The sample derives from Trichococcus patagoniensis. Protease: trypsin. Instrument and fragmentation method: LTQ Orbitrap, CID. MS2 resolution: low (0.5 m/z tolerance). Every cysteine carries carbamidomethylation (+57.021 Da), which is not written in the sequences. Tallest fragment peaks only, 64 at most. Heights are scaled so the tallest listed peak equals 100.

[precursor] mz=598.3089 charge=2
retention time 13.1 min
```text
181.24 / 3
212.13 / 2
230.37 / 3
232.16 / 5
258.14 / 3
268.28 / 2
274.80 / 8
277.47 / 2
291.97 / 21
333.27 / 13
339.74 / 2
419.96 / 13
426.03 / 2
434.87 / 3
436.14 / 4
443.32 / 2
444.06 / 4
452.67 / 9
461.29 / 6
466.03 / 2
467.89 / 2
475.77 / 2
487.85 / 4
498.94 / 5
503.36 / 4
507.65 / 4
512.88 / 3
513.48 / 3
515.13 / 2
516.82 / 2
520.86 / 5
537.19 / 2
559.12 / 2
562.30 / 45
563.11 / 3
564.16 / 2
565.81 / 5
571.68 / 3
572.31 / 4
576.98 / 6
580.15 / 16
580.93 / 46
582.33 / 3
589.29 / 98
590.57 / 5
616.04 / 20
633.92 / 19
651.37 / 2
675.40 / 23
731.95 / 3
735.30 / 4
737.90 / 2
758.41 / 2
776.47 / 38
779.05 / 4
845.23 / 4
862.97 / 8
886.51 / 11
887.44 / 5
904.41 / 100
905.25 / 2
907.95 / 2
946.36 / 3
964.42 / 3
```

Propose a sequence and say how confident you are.
YQQTLTQTGR
Confidence: near certain
Other contenders: none found

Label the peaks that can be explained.
232.16 = y2, 291.97 = b2, 333.27 = y3, 419.96 = b3, 452.67 = y8++, 461.29 = y4, 516.82 = y9++, 562.30 = y5, 563.11 = y5 M+1, 589.29 = p-H2O++, 675.40 = y6, 735.30 = b6, 758.41 = y7-H2O, 776.47 = y7, 886.51 = y8-H2O, 904.41 = y8, 905.25 = y8 M+1, 946.36 = b8-H2O, 964.42 = b8

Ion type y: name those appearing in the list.
y2, y3, y4, y5, y6, y7, y8 and y9.

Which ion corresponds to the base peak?
You are looking at y8 at m/z 904.41, which corresponds to the last 8 residues (QTLTQTGR), charge 1+.

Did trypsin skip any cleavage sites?
Missed cleavages: none.

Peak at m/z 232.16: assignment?
Peak m/z 232.16 -> y2: the last 2 residues (GR), charge 1+.